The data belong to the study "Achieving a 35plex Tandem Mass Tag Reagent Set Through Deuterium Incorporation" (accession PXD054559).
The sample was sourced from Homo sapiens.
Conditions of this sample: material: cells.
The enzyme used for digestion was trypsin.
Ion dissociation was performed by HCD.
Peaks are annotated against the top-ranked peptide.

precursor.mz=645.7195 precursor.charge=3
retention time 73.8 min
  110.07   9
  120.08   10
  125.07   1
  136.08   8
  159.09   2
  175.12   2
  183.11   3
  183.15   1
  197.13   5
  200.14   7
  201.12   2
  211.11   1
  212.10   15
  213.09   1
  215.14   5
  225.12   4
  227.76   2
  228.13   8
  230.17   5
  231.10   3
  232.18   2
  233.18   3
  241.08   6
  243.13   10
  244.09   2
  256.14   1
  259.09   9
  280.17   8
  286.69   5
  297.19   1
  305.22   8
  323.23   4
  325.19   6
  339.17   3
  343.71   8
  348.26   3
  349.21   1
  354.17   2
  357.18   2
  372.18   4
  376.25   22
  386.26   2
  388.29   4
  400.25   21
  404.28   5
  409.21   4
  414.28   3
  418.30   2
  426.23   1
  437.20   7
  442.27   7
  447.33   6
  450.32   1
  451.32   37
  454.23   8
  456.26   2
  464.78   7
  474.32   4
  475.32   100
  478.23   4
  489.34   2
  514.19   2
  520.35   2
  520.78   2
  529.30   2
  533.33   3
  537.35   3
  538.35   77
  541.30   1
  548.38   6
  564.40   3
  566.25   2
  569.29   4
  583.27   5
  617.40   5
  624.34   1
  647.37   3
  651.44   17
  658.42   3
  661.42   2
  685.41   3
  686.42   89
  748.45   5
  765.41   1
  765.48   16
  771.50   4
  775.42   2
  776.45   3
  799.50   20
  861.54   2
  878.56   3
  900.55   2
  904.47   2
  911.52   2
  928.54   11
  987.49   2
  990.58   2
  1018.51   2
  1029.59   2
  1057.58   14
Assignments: {"451.32": "y1 +K(+304.21)", "538.35": "y2 +S", "651.44": "y3 +I", "765.48": "y4 +N", "878.56": "y5 +L", "376.25": "b1 +(+304.21)-A", "475.32": "b2 +V", "686.42": "b4 +PN", "799.50": "b5 +L", "928.54": "b6 +E", "1057.58": "b7 +E", "520.35": "y2-18", "748.45": "y4-17", "861.54": "y5-17", "990.58": "y6-17", "911.52": "b6-17", "348.26": "a1", "447.33": "a2", "658.42": "a4", "771.50": "a5", "900.55": "a6", "1029.59": "a7", "183.11": "int IS-18", "197.13": "int VP", "200.14": "int NL-28", "201.12": "int IS", "212.10": "int PN", "215.14": "int LE-28", "225.12": "int LE-18", "228.13": "int NL", "231.10": "int EE-28", "241.08": "int EE-18", "243.13": "int LE", "259.09": "int EE", "325.19": "int PNL", "339.17": "int NLE-18", "354.17": "int LEE-18", "357.18": "int NLE", "372.18": "int LEE", "454.23": "int PNLE", "583.27": "int PNLEE", "305.22": "whole tag"}
ID: (+304.21)-AVPNLEELNISK(+304.21)
Confidence: 0.99
Competing matches: none in contention
Modified residues: a TMTpro tag on the N-terminus and a TMTpro tag on K12; Formula: C74[13C]14H149N17[15N]4O26; Calculated mass: 1934.1334 Da; Intensity explained: 72%; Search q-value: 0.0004; From protein: Very large A-kinase anchor protein (CRYBG3, Q68DQ2); Position in protein: 2409-2420